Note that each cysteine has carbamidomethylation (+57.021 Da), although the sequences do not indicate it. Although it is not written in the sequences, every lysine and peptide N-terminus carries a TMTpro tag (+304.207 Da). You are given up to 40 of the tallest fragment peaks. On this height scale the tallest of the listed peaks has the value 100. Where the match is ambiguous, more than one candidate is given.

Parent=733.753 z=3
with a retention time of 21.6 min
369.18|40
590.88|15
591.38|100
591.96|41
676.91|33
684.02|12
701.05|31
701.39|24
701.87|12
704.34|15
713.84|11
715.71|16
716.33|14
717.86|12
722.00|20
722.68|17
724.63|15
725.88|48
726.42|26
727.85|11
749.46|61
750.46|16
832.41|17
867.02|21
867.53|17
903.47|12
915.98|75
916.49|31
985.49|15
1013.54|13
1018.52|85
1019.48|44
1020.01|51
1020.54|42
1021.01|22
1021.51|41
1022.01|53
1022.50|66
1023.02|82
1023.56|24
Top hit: GEAAAQADKPNSK (0.90)
Modifications: only the fixed ones
Formula: C76[13C]21H162N20[15N]6O30
Backbone bonds with an ion: 5 of 12
From protein: Inhibitor of growth protein 1 (ING1, Q9UK53)
Residues: 279-291
Precursor neutral mass: 2198.237 Da
Assigned peaks: 591.38 y5²⁺ | 704.34 b5 | 725.88 b9²⁺ | 727.85 p-H2O³⁺ | 749.46 y4 | 750.46 y4+i | 832.41 b6 | 903.47 b7 | 1018.52 b8 | 1019.48 b8+i

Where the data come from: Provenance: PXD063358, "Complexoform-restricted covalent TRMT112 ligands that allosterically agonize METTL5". Source organism: Homo sapiens. The sample: strain: Ramos; material: cells; extract: streptavidin enrichment of probe-labelled proteins (protein-directed ABPP); method: TMT multiplex, MS3, Orbitrap; multiplexed conditions: DMSO or competitors FWG-1A, FWG-1B, FWG-2A, FWG-2B (50 µM, 3 h) followed by alkyne probes FWG-3A, FWG-3B, FWG-4A, FWG-4B (10 µM, 1 h); fraction: 07. Proteolysis was carried out with trypsin. Fragmented using CID. Fragments were measured at unit resolution, so match them within 0.5 m/z.